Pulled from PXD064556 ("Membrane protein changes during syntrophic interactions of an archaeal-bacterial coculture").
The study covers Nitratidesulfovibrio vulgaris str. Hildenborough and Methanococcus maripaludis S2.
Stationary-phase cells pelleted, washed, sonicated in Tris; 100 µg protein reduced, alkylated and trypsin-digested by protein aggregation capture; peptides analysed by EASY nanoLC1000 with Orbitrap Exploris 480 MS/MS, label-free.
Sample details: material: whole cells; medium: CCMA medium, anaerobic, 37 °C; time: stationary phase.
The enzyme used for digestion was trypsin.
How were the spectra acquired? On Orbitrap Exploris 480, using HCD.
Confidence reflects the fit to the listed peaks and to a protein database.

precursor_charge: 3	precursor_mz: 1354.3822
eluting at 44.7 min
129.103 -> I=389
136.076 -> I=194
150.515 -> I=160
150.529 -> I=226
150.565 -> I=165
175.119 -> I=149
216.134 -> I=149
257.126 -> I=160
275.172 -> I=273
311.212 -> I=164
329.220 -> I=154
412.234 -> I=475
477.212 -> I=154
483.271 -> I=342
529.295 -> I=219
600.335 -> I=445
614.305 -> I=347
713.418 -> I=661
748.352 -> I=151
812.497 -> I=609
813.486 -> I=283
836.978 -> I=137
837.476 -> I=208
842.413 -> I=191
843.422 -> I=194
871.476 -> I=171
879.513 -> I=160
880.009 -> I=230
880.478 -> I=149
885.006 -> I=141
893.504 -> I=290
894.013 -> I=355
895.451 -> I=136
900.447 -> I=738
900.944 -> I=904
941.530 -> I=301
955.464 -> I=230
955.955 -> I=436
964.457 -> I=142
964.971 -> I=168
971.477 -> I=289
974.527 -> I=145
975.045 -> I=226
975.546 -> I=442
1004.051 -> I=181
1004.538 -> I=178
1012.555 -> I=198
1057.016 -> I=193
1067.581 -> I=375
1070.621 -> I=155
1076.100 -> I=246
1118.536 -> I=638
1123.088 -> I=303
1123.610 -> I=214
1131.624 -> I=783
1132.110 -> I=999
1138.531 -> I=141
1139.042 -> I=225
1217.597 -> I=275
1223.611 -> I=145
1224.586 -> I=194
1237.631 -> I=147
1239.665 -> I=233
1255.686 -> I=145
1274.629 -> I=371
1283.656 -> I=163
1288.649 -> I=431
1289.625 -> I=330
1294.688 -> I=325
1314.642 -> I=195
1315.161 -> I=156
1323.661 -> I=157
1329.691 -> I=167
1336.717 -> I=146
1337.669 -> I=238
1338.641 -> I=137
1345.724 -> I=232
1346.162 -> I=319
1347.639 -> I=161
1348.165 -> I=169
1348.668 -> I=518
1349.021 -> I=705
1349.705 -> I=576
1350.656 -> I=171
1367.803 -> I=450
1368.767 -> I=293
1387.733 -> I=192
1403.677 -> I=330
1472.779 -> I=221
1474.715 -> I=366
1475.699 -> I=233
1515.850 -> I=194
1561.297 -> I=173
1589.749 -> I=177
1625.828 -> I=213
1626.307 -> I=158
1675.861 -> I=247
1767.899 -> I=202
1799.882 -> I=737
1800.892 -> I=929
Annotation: {"y1-18": 129.103, "immonium Y": 136.076, "b2": 216.134, "internal QQ": 257.126, "y3": 275.172, "b3-18": 311.212, "b3": 329.220, "y4": 412.234, "internal YGQQ": 477.212, "y5": 483.271, "b5": 529.295, "b6": 600.335, "y6": 614.305, "b7": 713.418, "b8": 812.497, "b16^2": 836.978, "b16^2 isotope": 837.476, "y8": 842.413, "y8 isotope": 843.422, "b17-17^2": 885.006, "b17^2": 893.504, "b17^2 isotope": 894.013, "y17^2": 900.447, "y17^2 isotope": 900.944, "b9": 941.530, "y18-18^2": 955.464, "y18-17^2": 955.955, "y18^2": 964.457, "y9": 971.477, "b18^2": 975.045, "b18^2 isotope": 975.546, "y20^2": 1057.016, "b20^2": 1067.581, "y10": 1118.536, "b21-17^2": 1123.088, "b21^2": 1131.624, "y21^2": 1138.531, "y21^2 isotope": 1139.042, "y11": 1217.597, "y23^2": 1223.611, "y12": 1288.649, "b25^2": 1329.691, "y25-18^2": 1338.641, "y25^2": 1347.639, "prec-17^3": 1348.668, "b13": 1367.803, "y13": 1403.677, "y14": 1474.715, "y15": 1589.749, "y17": 1799.882, "y17 isotope": 1800.892}
Candidates, best first:
- SKIEAALVEKNALFTGLYGQQPLDADAVFEEVMAHGAK | 90%
Monoisotopic mass: 4060.0616 Da; Precursor error: +15.6 ppm; Bond coverage: 26 of 37; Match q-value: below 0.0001; Source protein: Adenylosuccinate synthetase (purA, Q725K9); Protein positions: 161-198; Organism: Nitratidesulfovibrio vulgaris; Observed mass: 4060.125 Da